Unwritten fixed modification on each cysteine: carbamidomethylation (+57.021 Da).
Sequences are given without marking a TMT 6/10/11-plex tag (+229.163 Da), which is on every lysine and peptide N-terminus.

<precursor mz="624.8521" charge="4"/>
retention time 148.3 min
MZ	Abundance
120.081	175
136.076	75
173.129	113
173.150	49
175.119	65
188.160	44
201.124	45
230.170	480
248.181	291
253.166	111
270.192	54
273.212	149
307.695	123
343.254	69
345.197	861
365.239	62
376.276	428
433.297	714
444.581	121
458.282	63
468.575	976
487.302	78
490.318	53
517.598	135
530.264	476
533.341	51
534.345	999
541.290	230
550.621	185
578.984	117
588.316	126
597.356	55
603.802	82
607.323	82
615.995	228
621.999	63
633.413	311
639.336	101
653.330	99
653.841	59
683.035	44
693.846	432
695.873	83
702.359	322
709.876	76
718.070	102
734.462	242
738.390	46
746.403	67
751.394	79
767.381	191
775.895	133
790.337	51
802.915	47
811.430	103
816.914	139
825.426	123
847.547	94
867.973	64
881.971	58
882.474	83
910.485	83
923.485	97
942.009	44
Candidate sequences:
  DIRPEYREDFVLTVTGK (99%)
Chemical formula: C107[13C]8H184N26[15N]2O33 | Bonds covered: 11 of 16 | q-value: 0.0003 | Source protein: Nuclear factor 1 A-type (NFIA, Q12857) | Position in protein: 82-98 | Protein's organism: Homo sapiens
Ion assignments: 120.081: immonium F, 136.076: immonium Y, 173.129: internal TV-CO, 201.124: internal TV, 230.170: intact tag, 270.192: internal IR, 307.695: b3++, 345.197: b1, 376.276: y1, 433.297: y2, 458.282: b2, 468.575: b9+++, 517.598: b10+++, 534.345: y3, 550.621: b11+++, 588.316: b12+++, 597.356: b3-NH3, 621.999: b13+++, 633.413: y4, 693.846: b9-NH3++, 702.359: b9++, 718.070: y16+++, 734.462: y5, 767.381: b10-NH3++, 775.895: b10++, 790.337: internal PEYRED, 816.914: b11-NH3++, 825.426: b11++, 847.547: y6, 881.971: b12++, 882.474: b12++ M+1, 923.485: b13-H2O++, 942.009: y14++

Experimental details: Sampled organism(s): Homo sapiens. Recorded for this sample: material: lung tissue; clinical group: never-smoker lung adenocarcinoma without EGFR or ALK alteration; extract: tryptic peptides, high-pH reversed-phase fraction, global proteome; fraction: 19. Enzyme used for proteolysis: trypsin. Setup: Q Exactive, HCD.